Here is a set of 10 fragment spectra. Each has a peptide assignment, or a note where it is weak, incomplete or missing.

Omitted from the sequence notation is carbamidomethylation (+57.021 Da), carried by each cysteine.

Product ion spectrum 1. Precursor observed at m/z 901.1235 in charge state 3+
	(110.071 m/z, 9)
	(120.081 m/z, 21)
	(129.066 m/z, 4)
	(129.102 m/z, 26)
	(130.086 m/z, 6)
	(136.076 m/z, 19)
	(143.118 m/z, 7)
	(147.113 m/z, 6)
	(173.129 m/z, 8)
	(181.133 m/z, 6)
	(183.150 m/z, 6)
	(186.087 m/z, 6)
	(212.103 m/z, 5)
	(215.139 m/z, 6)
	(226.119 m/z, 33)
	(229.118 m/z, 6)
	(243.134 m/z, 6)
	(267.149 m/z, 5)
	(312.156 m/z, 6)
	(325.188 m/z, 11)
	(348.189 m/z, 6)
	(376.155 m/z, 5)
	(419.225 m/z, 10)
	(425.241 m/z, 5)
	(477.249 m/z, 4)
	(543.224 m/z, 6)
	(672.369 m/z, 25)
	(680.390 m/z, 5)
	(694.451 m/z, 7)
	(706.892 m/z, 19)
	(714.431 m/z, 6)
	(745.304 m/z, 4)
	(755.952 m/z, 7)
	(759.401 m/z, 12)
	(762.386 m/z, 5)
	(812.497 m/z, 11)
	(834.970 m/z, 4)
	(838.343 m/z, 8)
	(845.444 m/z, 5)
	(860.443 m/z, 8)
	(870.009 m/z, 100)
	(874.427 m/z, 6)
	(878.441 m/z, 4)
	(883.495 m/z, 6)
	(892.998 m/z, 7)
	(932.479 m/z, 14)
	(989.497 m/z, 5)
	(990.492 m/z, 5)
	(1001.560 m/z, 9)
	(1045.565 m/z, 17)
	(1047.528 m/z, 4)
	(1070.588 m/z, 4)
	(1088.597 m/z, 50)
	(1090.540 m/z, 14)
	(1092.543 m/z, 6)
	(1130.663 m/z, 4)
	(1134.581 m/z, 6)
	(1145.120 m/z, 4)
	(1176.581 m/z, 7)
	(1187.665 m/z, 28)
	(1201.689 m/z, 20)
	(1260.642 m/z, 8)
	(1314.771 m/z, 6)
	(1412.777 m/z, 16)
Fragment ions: none made
Shortlist: no peptide assigned
Precursor neutral mass: 2700.349 Da

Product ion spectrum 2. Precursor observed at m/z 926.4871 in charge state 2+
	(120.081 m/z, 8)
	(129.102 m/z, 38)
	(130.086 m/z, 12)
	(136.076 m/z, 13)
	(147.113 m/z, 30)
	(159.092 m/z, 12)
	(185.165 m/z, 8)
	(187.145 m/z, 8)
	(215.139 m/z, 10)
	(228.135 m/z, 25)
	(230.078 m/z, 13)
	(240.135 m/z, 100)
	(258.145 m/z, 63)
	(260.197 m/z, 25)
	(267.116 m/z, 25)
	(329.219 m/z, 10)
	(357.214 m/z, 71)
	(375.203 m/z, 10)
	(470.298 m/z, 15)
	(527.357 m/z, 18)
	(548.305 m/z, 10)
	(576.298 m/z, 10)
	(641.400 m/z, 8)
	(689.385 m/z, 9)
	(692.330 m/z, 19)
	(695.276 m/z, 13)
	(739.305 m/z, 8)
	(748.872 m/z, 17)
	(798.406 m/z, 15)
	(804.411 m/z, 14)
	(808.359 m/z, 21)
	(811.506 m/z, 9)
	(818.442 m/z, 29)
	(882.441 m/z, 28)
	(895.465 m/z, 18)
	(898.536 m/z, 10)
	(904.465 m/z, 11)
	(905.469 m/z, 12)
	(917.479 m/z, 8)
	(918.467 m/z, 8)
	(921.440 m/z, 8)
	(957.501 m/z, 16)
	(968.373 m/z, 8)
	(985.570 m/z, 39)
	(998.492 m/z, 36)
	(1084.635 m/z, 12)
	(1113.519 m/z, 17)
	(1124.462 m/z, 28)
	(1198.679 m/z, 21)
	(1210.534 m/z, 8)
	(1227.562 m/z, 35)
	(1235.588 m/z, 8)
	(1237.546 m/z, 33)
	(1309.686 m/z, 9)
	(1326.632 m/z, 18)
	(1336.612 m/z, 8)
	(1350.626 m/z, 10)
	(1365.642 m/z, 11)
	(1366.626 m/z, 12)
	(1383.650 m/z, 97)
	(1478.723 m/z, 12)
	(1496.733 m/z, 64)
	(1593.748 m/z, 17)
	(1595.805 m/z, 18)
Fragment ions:
129.102 y1-H2O
147.113 y1
228.135 b2
1366.626 y11-NH3 iso1
130.086 y1-NH3
1478.723 y12-NH3
1365.642 y11-NH3
329.219 y3-H2O
917.479 prec-NH3++
Shortlist:
  LNQIRT(+79.97)SNRINNTVK isolated at M+1, 25%
  LNQIRTS(+79.97)NRINN(+0.98)TVK, 20%
  LNQIRT(+79.97)SNRINN(+0.98)TVK, 10%
Precursor neutral mass: 1850.960 Da (M+1 peak)

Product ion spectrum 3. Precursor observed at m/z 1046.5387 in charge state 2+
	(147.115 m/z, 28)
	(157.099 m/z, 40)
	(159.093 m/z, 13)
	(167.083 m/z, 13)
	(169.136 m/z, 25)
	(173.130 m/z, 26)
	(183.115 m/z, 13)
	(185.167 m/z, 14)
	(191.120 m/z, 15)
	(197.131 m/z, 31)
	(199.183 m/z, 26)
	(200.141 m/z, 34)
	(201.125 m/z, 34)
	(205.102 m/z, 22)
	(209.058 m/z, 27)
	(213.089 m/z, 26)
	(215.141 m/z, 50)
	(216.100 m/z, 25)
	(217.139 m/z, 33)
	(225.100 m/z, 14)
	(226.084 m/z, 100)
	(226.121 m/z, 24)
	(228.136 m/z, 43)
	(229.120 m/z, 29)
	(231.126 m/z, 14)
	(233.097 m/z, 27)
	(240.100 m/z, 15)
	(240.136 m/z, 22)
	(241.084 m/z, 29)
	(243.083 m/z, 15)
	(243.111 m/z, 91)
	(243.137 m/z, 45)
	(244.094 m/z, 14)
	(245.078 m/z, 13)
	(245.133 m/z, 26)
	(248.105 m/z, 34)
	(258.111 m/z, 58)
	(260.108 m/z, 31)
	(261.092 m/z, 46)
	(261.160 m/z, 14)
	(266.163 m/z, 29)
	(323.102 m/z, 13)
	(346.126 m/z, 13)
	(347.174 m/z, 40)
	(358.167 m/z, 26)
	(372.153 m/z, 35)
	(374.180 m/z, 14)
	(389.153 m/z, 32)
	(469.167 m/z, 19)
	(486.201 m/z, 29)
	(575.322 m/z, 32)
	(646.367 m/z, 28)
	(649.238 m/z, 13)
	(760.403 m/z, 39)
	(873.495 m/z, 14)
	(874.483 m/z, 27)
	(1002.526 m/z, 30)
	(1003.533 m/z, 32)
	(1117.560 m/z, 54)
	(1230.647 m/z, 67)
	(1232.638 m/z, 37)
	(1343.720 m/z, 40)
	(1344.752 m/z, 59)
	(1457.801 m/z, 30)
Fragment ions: none made
Shortlist: unknown
Precursor neutral mass: 2091.063 Da

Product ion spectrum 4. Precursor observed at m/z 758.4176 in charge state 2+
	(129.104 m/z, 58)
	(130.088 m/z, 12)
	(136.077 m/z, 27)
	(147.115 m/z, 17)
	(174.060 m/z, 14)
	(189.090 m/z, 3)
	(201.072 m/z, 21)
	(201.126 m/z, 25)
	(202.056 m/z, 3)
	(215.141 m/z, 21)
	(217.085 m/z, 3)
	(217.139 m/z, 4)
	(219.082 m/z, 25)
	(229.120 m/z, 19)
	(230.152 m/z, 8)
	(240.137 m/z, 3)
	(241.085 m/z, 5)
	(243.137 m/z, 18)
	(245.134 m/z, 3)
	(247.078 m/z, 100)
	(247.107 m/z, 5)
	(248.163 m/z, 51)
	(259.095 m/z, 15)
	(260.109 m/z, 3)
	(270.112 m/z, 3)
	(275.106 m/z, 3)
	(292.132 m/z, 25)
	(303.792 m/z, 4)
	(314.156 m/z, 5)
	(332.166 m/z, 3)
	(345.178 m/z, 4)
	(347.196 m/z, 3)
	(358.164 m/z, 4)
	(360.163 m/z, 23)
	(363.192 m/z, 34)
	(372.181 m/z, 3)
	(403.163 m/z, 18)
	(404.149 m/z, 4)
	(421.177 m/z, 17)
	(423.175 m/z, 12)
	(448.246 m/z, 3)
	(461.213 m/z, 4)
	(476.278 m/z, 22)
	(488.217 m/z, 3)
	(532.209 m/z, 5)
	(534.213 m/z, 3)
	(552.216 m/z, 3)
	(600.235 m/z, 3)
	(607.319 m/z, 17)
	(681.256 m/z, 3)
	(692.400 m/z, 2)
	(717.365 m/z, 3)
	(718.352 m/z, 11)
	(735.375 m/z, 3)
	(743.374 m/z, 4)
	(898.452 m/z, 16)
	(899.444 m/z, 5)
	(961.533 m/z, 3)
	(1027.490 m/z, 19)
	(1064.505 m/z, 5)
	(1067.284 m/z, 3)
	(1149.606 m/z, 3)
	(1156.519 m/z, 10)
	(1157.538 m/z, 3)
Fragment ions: none made
Shortlist: unknown
Precursor neutral mass: 1514.821 Da

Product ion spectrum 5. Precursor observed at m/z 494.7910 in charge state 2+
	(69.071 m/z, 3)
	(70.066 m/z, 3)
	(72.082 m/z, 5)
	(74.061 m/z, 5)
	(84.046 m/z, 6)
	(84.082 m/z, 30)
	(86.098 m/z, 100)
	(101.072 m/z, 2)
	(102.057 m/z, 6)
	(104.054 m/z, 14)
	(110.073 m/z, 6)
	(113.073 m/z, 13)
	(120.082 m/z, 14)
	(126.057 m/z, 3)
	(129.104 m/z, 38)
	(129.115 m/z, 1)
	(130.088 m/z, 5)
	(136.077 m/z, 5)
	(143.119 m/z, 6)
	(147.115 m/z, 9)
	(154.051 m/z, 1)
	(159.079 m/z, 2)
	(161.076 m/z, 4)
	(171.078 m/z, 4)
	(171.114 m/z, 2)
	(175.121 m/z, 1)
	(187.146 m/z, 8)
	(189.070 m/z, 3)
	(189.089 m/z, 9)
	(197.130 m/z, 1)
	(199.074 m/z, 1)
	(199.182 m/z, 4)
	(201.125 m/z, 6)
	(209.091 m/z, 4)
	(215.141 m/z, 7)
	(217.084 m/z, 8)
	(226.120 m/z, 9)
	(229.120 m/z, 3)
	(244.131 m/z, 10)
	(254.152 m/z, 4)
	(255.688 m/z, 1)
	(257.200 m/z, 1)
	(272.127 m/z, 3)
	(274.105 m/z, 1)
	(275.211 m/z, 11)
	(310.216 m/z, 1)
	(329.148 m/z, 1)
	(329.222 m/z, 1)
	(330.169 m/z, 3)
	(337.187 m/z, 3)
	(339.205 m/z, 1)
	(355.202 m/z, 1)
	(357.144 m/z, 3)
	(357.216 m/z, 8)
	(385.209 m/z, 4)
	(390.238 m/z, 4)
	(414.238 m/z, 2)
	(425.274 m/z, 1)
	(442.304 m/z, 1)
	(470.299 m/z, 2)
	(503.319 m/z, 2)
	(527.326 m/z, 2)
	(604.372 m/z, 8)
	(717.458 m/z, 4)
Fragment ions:
86.098 imm. L/I
129.104 y1-H2O
84.082 imm. K-NH3
275.211 y2
147.115 y1
357.216 b3
102.057 imm. E
84.046 imm. E-H2O
130.088 y1-NH3
390.238 y3
470.299 b4
442.304 a4
257.200 y2-H2O
339.205 b3-H2O
329.222 a3
Shortlist:
  KLN(+0.98)LEN(+0.98)KK, 95%
Calculated monoisotopic mass: 987.5601 Da; Precursor neutral mass: 987.567 Da

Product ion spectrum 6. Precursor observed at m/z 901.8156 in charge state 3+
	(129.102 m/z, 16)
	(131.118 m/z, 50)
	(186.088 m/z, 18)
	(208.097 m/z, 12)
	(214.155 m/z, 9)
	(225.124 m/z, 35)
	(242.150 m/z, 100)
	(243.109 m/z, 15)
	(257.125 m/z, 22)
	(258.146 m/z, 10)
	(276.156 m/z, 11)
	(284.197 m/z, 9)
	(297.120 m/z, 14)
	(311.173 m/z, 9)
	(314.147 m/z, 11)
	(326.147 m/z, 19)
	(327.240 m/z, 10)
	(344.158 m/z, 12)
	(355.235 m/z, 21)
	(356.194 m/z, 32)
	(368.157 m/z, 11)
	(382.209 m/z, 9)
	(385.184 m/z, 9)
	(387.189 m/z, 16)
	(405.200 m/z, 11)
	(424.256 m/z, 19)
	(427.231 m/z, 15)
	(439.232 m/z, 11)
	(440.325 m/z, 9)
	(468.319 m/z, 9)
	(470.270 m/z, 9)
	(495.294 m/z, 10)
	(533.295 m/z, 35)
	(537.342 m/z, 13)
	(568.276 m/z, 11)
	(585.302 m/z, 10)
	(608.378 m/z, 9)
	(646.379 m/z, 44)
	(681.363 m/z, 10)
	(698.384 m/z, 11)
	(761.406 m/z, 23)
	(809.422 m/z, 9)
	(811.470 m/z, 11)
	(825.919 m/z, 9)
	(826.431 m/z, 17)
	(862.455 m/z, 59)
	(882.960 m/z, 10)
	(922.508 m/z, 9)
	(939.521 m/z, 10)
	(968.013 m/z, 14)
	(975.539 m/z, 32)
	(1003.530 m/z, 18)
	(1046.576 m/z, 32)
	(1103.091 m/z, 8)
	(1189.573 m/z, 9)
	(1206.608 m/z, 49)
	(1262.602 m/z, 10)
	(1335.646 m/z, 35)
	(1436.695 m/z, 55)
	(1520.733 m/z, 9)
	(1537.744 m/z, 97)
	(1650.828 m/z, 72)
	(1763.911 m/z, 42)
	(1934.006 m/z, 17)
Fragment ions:
242.150 b2
1537.744 y13
1650.828 y14
862.455 y7
1436.695 y12
1206.608 y10
646.379 y5
1763.911 y15
533.295 y4
225.124 b2-NH3
1335.646 y11
356.194 b3
1046.576 y9
975.539 y8
761.406 y6
257.125 internal NAA
355.235 internal IAGL
186.088 internal NA
826.431 y14++ iso1
1934.006 y17
129.102 y1-H2O
387.189 y3-H2O
243.109 internal QN
427.231 b4
344.158 internal NAAS
698.384 b7
405.200 y3
314.147 internal QNA
568.276 b6-NH3
276.156 y2
939.521 b10
681.363 b7-NH3
258.146 y2-H2O
585.302 b6
825.919 y14++
922.508 b10-NH3
1189.573 y10-NH3
809.422 b9-NH3
385.184 internal QNAA
284.197 internal GLL
214.155 a2
1103.091 y20++
Shortlist:
  LQNAASIAGLLLTTECAITDIKEEK isolated at M+1, 99%
Calculated monoisotopic mass: 2701.4208 Da; Precursor neutral mass: 2702.425 Da (M+1 peak)

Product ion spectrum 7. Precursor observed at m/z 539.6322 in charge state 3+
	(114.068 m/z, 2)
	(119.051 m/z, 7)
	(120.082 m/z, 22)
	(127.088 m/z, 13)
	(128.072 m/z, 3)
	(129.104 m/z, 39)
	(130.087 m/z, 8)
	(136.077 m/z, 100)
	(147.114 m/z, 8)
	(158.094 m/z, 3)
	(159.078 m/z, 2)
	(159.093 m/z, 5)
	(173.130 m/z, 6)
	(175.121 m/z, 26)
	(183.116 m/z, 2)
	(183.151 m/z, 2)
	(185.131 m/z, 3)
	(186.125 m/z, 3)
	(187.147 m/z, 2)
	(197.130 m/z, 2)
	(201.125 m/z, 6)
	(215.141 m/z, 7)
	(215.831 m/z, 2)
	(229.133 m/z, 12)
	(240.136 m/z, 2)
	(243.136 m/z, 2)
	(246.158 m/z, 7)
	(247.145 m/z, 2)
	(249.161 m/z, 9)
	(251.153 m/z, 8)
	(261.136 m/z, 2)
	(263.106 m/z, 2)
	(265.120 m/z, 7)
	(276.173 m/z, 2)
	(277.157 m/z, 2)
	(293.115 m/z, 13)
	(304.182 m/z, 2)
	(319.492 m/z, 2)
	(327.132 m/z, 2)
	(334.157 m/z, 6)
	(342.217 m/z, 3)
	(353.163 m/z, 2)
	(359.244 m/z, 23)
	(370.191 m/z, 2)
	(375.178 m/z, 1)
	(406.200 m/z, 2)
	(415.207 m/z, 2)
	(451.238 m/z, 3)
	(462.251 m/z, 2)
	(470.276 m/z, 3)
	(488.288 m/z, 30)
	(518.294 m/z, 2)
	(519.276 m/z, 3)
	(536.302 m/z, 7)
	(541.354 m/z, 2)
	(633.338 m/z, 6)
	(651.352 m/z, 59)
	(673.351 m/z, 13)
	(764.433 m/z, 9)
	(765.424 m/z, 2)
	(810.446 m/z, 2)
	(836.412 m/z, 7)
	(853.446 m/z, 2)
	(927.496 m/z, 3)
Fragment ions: none made
Shortlist: no reliable match
Precursor neutral mass: 1615.875 Da

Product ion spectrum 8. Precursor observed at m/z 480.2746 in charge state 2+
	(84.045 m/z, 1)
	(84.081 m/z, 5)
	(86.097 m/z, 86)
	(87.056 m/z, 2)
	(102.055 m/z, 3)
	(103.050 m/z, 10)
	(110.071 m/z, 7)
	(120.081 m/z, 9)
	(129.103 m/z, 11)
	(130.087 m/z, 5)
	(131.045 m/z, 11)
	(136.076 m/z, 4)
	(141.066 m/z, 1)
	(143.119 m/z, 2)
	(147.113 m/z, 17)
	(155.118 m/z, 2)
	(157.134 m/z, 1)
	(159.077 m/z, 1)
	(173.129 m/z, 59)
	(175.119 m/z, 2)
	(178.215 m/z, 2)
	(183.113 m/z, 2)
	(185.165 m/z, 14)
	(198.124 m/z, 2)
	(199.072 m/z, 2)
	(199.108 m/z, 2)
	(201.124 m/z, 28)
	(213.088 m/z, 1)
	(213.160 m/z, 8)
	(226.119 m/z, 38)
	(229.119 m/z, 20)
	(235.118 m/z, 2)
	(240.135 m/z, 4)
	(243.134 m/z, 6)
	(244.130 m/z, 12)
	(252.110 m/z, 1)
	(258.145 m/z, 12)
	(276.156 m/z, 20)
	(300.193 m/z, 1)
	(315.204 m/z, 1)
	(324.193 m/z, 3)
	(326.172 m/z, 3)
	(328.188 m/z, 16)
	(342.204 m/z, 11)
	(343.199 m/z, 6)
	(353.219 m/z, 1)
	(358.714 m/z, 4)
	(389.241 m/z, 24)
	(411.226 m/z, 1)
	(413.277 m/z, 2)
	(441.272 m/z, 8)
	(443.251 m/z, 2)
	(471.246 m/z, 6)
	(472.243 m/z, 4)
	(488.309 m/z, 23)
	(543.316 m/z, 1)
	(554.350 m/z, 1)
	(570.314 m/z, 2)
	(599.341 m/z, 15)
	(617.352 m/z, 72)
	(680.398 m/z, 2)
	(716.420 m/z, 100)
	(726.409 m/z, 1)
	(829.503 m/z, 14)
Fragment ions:
716.420 y6
86.097 imm. L/I
617.352 y5
201.124 internal VE-CO
389.241 y3
488.309 y4
229.119 internal VE
276.156 y2
147.113 y1
328.188 internal VEV
599.341 y5-H2O
829.503 y7
185.165 internal LV-CO
258.145 y2-H2O
129.103 y1-H2O
342.204 b3
213.160 internal LV
441.272 internal LVEV
471.246 b4
243.134 b2
130.087 y1-NH3
84.081 imm. K-NH3
358.714 y6++
102.055 a1
324.193 b3-H2O
570.314 b5
443.251 a4
84.045 imm. E-H2O
Shortlist:
  (+42.01)-SLVEVLEK isolated at M+1, 90%
Calculated monoisotopic mass: 957.5383 Da; Precursor neutral mass: 958.535 Da (M+1 peak)

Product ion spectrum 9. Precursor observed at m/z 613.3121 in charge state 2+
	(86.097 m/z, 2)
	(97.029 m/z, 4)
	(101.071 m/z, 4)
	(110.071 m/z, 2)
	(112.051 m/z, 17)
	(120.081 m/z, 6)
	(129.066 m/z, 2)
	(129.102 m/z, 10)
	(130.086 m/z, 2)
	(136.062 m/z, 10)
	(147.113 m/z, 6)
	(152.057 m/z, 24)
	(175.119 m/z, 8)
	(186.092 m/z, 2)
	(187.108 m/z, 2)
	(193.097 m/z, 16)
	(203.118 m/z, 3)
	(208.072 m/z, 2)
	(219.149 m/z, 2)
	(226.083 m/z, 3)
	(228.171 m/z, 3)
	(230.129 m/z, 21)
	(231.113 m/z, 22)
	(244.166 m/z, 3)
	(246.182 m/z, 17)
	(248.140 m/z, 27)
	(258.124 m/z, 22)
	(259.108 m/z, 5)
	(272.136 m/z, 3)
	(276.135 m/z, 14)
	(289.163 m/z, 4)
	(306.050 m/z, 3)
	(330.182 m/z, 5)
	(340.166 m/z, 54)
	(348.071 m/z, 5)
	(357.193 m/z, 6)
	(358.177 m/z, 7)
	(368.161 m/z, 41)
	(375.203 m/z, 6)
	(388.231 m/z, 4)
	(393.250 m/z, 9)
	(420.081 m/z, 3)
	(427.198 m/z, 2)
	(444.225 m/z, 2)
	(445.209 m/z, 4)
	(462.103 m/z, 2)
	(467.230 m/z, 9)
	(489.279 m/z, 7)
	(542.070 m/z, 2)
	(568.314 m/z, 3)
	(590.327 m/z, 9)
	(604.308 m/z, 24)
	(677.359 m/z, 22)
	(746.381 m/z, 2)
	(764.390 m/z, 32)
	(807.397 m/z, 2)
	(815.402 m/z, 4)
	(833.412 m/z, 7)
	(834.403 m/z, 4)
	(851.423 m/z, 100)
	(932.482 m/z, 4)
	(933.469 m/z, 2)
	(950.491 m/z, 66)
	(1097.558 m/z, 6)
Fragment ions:
851.423 b7
764.390 y6
604.308 prec-H2O++
129.102 y1-H2O
590.327 b5
833.412 b7-H2O
489.279 y4
358.177 b3-NH3
147.113 y1
120.081 imm. F
357.193 b3-H2O
375.203 b3
330.182 internal NSK
445.209 b4-NH3
834.403 b7-NH3
86.097 imm. L/I
444.225 b4-H2O
130.086 y1-NH3
Shortlist:
  FLNSKM(+15.99)NLN(+0.98)K, 80%
  FLNSKM(+15.99)N(+0.98)LNK, 10%
Precursor neutral mass: 1224.610 Da

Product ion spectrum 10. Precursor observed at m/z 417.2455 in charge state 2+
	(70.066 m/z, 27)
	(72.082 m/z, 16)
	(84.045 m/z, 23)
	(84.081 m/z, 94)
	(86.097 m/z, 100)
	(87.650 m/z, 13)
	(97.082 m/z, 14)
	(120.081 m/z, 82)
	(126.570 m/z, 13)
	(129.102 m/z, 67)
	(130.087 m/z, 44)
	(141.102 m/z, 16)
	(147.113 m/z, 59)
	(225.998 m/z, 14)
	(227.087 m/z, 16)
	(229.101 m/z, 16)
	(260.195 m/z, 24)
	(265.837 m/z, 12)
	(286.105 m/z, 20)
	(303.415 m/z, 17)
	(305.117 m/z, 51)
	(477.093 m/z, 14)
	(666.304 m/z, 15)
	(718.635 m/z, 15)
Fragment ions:
86.097 imm. L/I
84.081 imm. K-NH3
120.081 imm. F
129.102 y1-H2O
147.113 y1
305.117 b2
130.087 y1-NH3
260.195 y2
72.082 imm. V
Shortlist:
  (+42.01)-FDVGLLK, 99%
Calculated monoisotopic mass: 832.4695 Da; Precursor neutral mass: 832.476 Da

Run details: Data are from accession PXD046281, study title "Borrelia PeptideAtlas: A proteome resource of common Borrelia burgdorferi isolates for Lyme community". The sample was sourced from Borreliella burgdorferi. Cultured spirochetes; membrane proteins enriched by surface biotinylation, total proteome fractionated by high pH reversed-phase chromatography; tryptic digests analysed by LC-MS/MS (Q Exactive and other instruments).